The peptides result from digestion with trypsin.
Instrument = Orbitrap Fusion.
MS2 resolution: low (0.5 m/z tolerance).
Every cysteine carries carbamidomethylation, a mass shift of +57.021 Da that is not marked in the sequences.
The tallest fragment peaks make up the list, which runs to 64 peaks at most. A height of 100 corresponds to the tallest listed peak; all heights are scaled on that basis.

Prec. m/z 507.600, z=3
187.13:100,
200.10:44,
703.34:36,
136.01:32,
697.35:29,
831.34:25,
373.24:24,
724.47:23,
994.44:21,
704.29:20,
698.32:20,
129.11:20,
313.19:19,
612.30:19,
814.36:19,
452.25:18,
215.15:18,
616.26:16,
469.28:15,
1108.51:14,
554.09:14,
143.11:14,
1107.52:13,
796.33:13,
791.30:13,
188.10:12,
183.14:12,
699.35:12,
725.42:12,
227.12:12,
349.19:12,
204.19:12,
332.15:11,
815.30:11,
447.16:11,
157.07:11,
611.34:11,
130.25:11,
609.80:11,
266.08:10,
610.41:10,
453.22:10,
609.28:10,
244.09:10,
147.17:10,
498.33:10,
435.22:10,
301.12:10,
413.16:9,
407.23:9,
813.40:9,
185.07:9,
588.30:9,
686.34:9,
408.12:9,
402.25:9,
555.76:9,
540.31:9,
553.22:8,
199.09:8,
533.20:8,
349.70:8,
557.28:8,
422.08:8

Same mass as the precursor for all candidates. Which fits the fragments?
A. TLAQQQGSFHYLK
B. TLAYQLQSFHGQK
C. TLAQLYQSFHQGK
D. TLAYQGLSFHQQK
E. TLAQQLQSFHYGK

Which one? C, TLAQLYQSFHQGK. b and y ions matched to peaks: 6 for A, 7 for B, 11 for C, 3 for D and 5 for E.

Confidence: 99%
Annotated peaks: 187.13: a2, 703.34: y6, 136.01: Y immonium, 831.34: y7, 994.44: y8, 704.29: y6 iso1, 129.11: y1-H2O, 814.36: y7-NH3, 215.15: b2, 616.26: y5, 469.28: y4, 1107.52: y9, 204.19: y2, 332.15: y3, 815.30: y7-NH3 iso1, 147.17: y1, 686.34: y6-NH3